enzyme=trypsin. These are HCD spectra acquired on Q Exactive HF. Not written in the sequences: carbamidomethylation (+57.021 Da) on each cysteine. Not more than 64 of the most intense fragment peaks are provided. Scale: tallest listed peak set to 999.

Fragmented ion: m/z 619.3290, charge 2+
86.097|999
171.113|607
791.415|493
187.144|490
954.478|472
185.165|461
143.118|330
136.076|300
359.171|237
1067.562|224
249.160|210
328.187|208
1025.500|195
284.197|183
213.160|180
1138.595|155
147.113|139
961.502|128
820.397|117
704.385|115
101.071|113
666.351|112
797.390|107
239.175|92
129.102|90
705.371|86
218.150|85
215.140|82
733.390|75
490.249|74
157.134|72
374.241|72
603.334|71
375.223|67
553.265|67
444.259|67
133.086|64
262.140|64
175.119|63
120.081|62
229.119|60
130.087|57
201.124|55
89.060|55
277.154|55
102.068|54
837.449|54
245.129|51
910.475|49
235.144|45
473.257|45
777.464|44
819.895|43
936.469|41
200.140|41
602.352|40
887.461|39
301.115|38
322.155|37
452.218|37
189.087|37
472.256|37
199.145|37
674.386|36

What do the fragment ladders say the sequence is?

From precursor m/z 619.3290 and charge 2+, the neutral mass comes to 1236.643 Da.

The y series is read from the C-terminus and starts from water plus a proton (19.018):
y1 147.113: +128.095 = K
y? 452.218: +305.105 = a gap, not read here
y? 553.265: +101.047 = T
y? 666.351: +113.086 = L/I
y? 797.390: +131.039 = M
y? 910.475: +113.085 = L/I
y? 1025.500: +115.025 = D
y? 1138.595: +113.095 = L/I
Spacing between the final y ion and MH+: 99.06 = V

b fragments, read from the N-terminus, starting with one proton (1.007):
b2 213.160: +212.153 = a gap (could be L/I + V, in either order)
b3 328.187: +115.027 = D

That gives VLDLMLT[gap 305.105]K; these steps do not settle the rest. L is written for L/I.

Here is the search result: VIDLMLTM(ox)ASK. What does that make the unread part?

The gap of 305.105 is M(ox)AS, calculated 305.105.
The whole peptide comes to 1236.646 Da, against 1236.643 measured.

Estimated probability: 0.95
Peak assignments: 147.113 [y1+] | 452.218 [y4+] | 553.265 [y5+] | 666.351 [y6+] | 797.390 [y7+] | 910.475 [y8+] | 1025.500 [y9+] | 1138.595 [y10+] | 213.160 [b2+] | 328.187 [b3+] | 129.102 [y1-H2O+] | 130.087 [y1-NH3+] | 602.352 [y6-CH4SO+] | 733.390 [y7-CH4SO+] | 961.502 [y9-CH4SO+] | 185.165 [a2+] | 86.097 [Imm-L/I]